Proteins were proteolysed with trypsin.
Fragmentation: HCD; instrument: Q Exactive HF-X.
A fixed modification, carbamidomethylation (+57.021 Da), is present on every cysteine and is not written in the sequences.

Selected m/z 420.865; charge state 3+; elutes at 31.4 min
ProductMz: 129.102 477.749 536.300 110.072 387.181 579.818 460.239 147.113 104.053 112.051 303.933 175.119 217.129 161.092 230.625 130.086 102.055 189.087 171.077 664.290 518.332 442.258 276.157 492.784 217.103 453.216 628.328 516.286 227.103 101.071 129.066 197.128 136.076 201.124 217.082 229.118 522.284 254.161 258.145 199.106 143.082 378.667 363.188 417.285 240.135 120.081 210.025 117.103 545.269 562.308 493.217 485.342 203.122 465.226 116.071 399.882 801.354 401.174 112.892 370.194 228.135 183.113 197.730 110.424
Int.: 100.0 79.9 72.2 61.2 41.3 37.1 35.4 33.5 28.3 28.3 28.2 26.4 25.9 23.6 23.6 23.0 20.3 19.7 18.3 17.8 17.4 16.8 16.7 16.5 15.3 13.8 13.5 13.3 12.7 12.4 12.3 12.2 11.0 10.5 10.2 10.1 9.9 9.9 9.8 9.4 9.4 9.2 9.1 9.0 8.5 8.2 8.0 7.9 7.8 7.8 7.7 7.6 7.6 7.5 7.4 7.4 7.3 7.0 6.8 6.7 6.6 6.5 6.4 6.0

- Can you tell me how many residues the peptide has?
  Number of residues: 11.

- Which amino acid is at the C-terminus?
  It is lysine (K).

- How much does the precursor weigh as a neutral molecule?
  1259.573 Da, where the mass equals 3 times (m/z − 1.00728).

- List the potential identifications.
  [Gln->pyro-Glu]-QLMHNGHPSEK, 0.99

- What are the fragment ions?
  [(101.071, "Imm-Q"), (102.055, "Imm-E"), (104.053, "Imm-M"), (110.072, "Imm-H"), (129.102, "y1-H2O"), (130.086, "y1-NH3"), (147.113, "y1"), (197.128, "a2"), (230.625, "y4(2+)"), (258.145, "y2-H2O"), (276.157, "y2"), (363.188, "y3"), (401.174, "b7(2+)"), (453.216, "y8(2+)"), (460.239, "y4"), (465.226, "a4"), (493.217, "b4"), (664.290, "b6"), (801.354, "b7")]